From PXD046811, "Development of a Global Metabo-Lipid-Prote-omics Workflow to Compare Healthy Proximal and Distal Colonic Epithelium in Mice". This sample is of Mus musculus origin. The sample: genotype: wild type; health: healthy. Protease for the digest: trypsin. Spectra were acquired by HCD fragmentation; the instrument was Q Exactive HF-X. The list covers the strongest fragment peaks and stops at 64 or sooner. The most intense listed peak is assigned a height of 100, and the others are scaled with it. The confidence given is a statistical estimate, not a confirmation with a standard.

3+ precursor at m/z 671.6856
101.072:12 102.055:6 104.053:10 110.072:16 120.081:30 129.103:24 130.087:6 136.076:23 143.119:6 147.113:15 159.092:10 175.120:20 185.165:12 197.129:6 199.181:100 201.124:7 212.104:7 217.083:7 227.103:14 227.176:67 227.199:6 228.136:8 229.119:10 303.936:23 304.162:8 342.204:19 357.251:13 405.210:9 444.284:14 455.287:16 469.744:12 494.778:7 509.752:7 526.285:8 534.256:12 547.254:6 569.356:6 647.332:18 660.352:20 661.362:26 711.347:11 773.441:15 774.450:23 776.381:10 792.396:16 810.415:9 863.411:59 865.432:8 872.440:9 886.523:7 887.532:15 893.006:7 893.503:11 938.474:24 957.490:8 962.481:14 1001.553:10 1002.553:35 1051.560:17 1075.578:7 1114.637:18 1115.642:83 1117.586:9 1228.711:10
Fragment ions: 175.120 (y1 +R), 304.162 (y2 +E), 405.210 (y3 +T), 534.256 (y4 +E), 647.332 (y5 +L), 776.381 (y6 +E), 863.411 (y7 +S), 962.481 (y8 +V), 1075.578 (y9 +L), 711.347 (b6), 810.415 (b7 +V), 938.474 (b8 +Q), 469.744 (b8^2), 1051.560 (b9 +L), 526.285 (b9^2), 792.396 (b7-18), 342.204 (internal EIV), 101.072 (immonium Q), 102.055 (immonium E), 110.072 (immonium H), 120.081 (immonium F)
Putative peptide: FSHPEIVQLVSELETER (good)
Matched intensity: 31%; Bonds covered: 11 of 16; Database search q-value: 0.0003; Source protein: 5'-deoxynucleotidase HDDC2 (Hddc2, Q3SXD3); Measured neutral mass: 2012.035 Da
Apparently also in the isolation window: IILDLISESPIK/2 at m/z 670.91, with 147.113 (y1), 227.176 (b2), 357.251 (y3), 444.284 (y4), 455.287 (b4), 773.441 (y7), 886.523 (y8), 1001.553 (y9), 1114.637 (y10)